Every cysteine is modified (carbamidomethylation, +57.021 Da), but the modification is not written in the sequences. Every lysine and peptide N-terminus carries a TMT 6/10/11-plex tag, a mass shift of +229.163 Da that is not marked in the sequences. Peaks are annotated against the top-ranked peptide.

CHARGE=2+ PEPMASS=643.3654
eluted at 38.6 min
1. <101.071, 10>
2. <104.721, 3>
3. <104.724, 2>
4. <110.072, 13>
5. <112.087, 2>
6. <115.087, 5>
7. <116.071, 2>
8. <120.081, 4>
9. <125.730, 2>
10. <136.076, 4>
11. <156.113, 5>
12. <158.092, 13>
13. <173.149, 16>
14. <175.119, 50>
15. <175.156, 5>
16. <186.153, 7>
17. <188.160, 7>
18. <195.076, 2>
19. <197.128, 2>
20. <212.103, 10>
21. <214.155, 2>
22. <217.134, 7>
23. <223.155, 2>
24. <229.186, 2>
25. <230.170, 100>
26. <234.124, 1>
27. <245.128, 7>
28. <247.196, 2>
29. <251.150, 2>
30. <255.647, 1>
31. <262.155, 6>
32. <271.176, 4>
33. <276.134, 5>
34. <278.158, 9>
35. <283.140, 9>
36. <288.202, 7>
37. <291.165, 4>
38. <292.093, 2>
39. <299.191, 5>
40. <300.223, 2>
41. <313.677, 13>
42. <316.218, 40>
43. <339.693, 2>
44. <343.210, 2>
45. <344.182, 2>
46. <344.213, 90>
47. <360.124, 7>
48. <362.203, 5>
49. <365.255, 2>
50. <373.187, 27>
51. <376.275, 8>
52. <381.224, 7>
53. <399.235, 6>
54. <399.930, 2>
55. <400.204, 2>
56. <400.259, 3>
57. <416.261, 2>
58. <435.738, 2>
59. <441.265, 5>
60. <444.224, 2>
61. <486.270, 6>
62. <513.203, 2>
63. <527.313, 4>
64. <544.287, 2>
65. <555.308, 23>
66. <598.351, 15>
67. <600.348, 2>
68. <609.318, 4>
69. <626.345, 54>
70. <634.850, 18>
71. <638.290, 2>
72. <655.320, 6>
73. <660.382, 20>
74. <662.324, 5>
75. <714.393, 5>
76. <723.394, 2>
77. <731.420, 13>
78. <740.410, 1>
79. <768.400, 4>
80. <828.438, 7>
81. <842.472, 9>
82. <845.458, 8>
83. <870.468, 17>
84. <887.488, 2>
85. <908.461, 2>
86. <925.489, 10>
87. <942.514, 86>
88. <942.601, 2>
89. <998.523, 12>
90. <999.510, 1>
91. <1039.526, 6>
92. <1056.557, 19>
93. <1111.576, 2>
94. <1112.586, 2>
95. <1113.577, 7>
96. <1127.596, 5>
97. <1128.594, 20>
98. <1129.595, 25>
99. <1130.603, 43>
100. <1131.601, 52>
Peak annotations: 101.071 immonium Q, 112.087 immonium R-17, 120.081 immonium F, 158.092 y(1)-17, 175.119 y(1), 212.103 int PN, 217.134 int PF-28, 230.170 intact tag, 245.128 int PF, 271.176 y(2)-17, 276.134 int FQ, 283.140 int PNA, 288.202 y(2), 316.218 a(1), 344.213 b(1), 373.187 int PFQ, 399.235 y(3)-17, 416.261 y(3), 441.265 b(2), 444.224 int APFQ, 486.270 int PFQI, 527.313 a(3), 555.308 b(3), 598.351 a(4), 609.318 b(4)-17, 626.345 b(4), 634.850 parent-17^2, 655.320 int PNAPFQ, 660.382 y(5), 714.393 y(6)-17, 723.394 b(5), 731.420 y(6), 828.438 y(7)-17, 842.472 a(6), 845.458 y(7), 870.468 b(6), 925.489 y(8)-17, 942.514 y(8), 998.523 b(7)
Sequence: NPNAPFQIR
Assignment confidence: high
Lower-ranked matches: none
Modifications: only the fixed ones
Molecular formula: C55[13C]4H93N16[15N]O15
Matched intensity: 66%
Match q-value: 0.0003
From protein: STAGA complex 65 subunit gamma (Supt7l, A6HA51)

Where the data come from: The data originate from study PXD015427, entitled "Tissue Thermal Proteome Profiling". Sample from Rattus norvegicus. Cleavage enzyme: trypsin. Precursors were fragmented using HCD; instrument: Q Exactive.